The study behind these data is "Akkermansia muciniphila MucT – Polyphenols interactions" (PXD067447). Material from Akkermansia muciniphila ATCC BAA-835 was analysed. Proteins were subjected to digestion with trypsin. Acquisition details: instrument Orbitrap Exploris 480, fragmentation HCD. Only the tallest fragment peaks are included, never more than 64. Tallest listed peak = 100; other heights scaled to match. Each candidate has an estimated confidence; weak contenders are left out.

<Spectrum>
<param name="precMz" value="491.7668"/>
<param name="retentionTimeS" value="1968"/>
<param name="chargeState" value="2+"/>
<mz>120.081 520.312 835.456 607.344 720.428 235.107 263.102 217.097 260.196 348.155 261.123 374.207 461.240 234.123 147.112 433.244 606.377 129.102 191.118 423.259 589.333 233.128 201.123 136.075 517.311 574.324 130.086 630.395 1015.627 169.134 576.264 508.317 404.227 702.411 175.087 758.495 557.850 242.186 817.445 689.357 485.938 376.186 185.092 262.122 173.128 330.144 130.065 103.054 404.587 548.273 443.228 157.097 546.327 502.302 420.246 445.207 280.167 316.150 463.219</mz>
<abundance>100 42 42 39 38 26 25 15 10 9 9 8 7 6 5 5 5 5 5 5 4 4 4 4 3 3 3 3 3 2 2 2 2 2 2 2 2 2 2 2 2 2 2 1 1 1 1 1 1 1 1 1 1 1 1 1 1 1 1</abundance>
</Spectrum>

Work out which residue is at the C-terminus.
Lysine (K).

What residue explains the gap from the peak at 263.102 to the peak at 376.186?
With a residue mass of 113.084, leucine or isoleucine (L/I) matches the gap of 113.084.

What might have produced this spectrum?
- FDISPYLK, probability 99%

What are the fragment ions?
120.081 imm. F
129.102 y1-H2O
130.086 y1-NH3
136.075 imm. Y
147.112 y1
157.097 int. SP-CO
173.128 int. IS-CO
185.092 int. SP
201.123 int. IS
233.128 int. PY-CO
235.107 a2
242.186 y2-H2O
260.196 y2
261.123 int. PY
263.102 b2
316.150 int. DIS
330.144 int. SPY-H2O
348.155 int. SPY
374.207 int. PYL
376.186 b3
423.259 y3
445.207 b4-H2O
461.240 int. ISPY
463.219 b4
502.302 y4-H2O
520.312 y4
589.333 y5-H2O
607.344 y5
702.411 y6-H2O
720.428 y6
817.445 y7-H2O
835.456 y7

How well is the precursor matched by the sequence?
Referenced to the computed m/z of 491.7658, the error is +1.9 ppm.

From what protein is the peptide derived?
beta-galactosidase (Amuc_0824, B2UQC2), residues 210 to 217.

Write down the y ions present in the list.
y1, y2, y3, y4, y5, y6 and y7.

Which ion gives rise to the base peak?
m/z 120.081: imm. F, the immonium ion of phenylalanine.